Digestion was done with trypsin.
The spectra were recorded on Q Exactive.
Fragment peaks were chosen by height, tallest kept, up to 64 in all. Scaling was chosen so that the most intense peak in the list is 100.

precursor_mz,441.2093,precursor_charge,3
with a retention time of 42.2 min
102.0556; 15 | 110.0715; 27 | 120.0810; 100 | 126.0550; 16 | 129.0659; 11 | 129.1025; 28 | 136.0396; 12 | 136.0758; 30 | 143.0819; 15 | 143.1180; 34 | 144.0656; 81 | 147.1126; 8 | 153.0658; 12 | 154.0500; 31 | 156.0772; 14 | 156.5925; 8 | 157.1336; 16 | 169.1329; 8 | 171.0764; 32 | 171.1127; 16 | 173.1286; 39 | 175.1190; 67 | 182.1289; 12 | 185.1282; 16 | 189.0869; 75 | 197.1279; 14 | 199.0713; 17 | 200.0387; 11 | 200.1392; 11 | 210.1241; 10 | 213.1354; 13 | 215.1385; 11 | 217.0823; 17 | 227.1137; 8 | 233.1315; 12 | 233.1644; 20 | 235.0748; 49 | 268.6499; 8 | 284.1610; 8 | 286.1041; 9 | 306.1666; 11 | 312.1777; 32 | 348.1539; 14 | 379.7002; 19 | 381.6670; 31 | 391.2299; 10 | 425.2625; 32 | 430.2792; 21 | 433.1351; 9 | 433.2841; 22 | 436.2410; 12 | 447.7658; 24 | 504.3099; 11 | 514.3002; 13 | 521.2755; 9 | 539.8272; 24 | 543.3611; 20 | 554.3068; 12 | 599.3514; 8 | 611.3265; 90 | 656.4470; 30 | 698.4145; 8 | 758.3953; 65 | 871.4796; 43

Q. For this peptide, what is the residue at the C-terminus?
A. That is arginine (R).

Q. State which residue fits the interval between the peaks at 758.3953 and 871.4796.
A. Gap of 113.0843 observed, consistent with residue mass 113.0841 for leucine or isoleucine (L/I).

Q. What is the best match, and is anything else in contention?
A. DTSM(ox)LFGELHR
How sure: 0.90

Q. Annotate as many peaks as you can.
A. imm E (102.0556); imm H (110.0715); imm F (120.0810); y2^2 (156.5925); y1 (175.1190); a2 (189.0869); b2-H2O (199.0713); y3^2 (213.1354); b2 (217.0823); SM(ox) internal (235.0748); y4-H2O^2 (268.6499); b3-H2O (286.1041); y5^2 (306.1666); y2 (312.1777); y6^2 (379.7002); y3 (425.2625); b4-H2O (433.1351); y7^2 (436.2410); y4 (554.3068); y5 (611.3265); y6 (758.3953); y7 (871.4796)